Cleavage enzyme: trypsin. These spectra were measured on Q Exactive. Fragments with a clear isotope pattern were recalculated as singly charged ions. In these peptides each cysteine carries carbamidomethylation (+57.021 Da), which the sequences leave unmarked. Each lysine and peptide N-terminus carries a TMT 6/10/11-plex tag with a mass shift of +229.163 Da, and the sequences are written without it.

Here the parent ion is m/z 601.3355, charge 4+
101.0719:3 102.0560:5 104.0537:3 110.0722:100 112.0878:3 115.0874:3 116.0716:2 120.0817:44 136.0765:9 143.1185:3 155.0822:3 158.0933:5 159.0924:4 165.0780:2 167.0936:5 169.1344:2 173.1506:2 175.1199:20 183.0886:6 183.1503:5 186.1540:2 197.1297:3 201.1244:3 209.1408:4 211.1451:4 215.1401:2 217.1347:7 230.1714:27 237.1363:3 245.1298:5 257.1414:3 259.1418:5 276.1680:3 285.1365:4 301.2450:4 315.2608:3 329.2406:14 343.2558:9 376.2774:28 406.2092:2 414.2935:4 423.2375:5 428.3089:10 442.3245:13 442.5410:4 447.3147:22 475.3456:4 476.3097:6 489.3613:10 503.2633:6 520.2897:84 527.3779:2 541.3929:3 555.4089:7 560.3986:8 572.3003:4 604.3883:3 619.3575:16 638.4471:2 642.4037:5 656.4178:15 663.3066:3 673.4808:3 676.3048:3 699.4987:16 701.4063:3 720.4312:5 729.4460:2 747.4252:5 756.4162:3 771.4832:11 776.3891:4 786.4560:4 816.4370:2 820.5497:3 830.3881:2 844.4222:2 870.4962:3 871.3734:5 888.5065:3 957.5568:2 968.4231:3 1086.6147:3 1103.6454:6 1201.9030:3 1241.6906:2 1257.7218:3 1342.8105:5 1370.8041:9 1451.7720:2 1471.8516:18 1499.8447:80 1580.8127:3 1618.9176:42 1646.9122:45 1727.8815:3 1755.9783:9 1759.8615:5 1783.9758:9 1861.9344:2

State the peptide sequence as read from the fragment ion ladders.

Precursor record: m/z 601.3355 | charge 4+ | neutral mass 2401.313 Da.

With water plus a proton (19.018) as the starting point, the y ladder from the C-terminus reads:
y1 175.1199: +156.1021 = R
y2 276.1680: +101.0481 = T
y3 423.2375: +147.0695 = F
y4 520.2897: +97.0522 = P
y5 619.3575: +99.0678 = V
y6 756.4162: +137.0587 = H
y(n) 1861.9344: +1105.5182 = an open gap
The gap from the last y ion to the whole peptide (MH+) is 540.39, which corresponds to an open gap

b series, read from the N-terminus, beginning at a proton (1.007):
b1 329.2406: +328.2333 = V with the terminal +229.16
b2 428.3089: +99.0683 = V
b3 541.3929: +113.0840 = L/I
b4 656.4178: +115.0249 = D
b(n) 1103.6454: +447.2276 = an open gap
b(n) 1257.7218: +154.0764 = maybe G + P; order not shown
b(n) 1370.8041: +113.0823 = L/I
b(n) 1499.8447: +129.0406 = E
b(n) 1646.9122: +147.0675 = F
b(n) 1783.9758: +137.0636 = H

The steps fix VVLD[gap 447.2276][gap 154.0764]LEFHVPFTR, where a mass stands for residues that they leave open. L stands for leucine or isoleucine, which have the same mass.

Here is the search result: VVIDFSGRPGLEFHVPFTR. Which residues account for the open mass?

447.2276: FSGR, 447.223 by calculation
154.0764: PG, 154.074 by calculation
Its calculated mass is 2401.311 Da, and the precursor gives 2401.313.

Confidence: 99%
Assigned peaks:
y1	175.1199
y2	276.1680
y3	423.2375
y4	520.2897
y5	619.3575
y6	756.4162
y16	1861.9344
b1	329.2406
b2	428.3089
b3	541.3929
b4	656.4178
b8	1103.6454
b10	1257.7218
b11	1370.8041
b12	1499.8447
b13	1646.9122
b14	1783.9758
y1-17	158.0933
y2-17	259.1418
y3-17	406.2092
y4-17	503.2633
b8-17	1086.6147
a1	301.2450
a11	1342.8105
a12	1471.8516
a13	1618.9176
a14	1755.9783
PG internal	155.0822
VP-28 internal	169.1344
VP internal	197.1297
HV-28 internal	209.1408
PF-28 internal	217.1347
HV internal	237.1363
PF internal	245.1298
FH-28 internal	257.1414
FH internal	285.1365
E immonium	102.0560
H immonium	110.0722
R-17 immonium	112.0878
F immonium	120.0817
cleaved tag	230.1714